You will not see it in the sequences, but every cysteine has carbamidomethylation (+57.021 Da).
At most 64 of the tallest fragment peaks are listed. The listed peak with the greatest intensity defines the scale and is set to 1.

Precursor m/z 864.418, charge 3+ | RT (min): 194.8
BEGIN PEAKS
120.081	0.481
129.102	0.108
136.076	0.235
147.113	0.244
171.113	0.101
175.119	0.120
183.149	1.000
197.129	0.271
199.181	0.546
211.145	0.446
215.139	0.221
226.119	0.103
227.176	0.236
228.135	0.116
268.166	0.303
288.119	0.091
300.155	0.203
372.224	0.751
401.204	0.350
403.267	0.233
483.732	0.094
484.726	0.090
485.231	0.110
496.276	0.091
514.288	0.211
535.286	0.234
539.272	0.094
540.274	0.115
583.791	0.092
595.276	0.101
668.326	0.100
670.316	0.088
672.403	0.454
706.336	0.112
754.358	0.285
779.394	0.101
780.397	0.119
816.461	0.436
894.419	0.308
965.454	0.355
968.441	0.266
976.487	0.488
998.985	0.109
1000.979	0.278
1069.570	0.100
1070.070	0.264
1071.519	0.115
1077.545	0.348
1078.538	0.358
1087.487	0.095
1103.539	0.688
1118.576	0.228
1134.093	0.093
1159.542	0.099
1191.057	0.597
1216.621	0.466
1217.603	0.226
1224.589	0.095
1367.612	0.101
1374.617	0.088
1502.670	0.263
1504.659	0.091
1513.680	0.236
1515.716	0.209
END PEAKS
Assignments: {"147.113": "y1 +K", "403.267": "y4 +AGK", "672.403": "y7 +PTA", "816.461": "y9 +GS", "976.487": "y10 +C", "1077.545": "y11 +T", "539.272": "y11^2", "1224.589": "y12 +F", "670.316": "y13^2 +D", "1513.680": "y15 +SS", "998.985": "y20^2", "1191.057": "y24^2", "211.145": "b2 +PI", "268.166": "b3 +G", "595.276": "b6 +PDD", "779.394": "b8 +AI", "894.419": "b9 +D", "965.454": "b10 +A", "1078.538": "b11 +L", "1367.612": "b14 +SSD", "129.102": "y1-18", "183.149": "a2", "171.113": "internal IG", "300.155": "internal DAI", "120.081": "Imm-F"}
Leading candidate: PIGPDDAIDALSSDFTCGSPTAAGKK (confident, 99%)
Molecular formula: C110H175N29O41S; Theoretical neutral mass: 2590.2221 Da; Source protein: Calpastatin (CAST, P20810); Residues: 225-250; Species: Homo sapiens; Residues the ladder does not order: P1-I2, P4-D6, A7-I8, G18-S19, P20-A22, A23-K25

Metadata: Sample source (organism): Homo sapiens. Sample details: material: cell line; strain: OVCA433. The protein sample was treated with trypsin for digestion. The peptide ions were fragmented by HCD.